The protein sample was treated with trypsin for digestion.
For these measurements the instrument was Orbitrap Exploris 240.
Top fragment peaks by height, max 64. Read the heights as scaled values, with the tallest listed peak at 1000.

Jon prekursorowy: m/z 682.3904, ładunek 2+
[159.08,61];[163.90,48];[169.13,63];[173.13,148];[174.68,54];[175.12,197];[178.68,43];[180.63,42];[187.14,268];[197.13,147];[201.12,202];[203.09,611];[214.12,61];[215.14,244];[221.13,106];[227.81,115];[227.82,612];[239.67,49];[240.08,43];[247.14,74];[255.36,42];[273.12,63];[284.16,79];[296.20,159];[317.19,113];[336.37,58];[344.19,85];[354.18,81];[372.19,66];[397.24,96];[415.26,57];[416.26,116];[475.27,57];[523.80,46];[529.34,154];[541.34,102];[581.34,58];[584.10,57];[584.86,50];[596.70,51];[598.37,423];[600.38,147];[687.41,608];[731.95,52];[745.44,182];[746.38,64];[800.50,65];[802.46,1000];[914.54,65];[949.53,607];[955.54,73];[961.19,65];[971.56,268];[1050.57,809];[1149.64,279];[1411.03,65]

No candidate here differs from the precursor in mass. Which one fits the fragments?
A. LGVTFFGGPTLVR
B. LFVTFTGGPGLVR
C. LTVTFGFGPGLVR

It's C: LTVTFGFGPGLVR.

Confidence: 99%
Marked peaks: 802.46 y8, 1050.57 y10, 949.53 y9, 598.37 y6, 1149.64 y11, 187.14 a2, 215.14 b2, 201.12 int. TV, 175.12 y1, 745.44 y7, 296.20 b3-H2O, 173.13 int. TV-CO, 197.13 b2-H2O, 541.34 y5, 397.24 b4-H2O, 581.34 y6-NH3, 475.27 y9 2+, 415.26 b4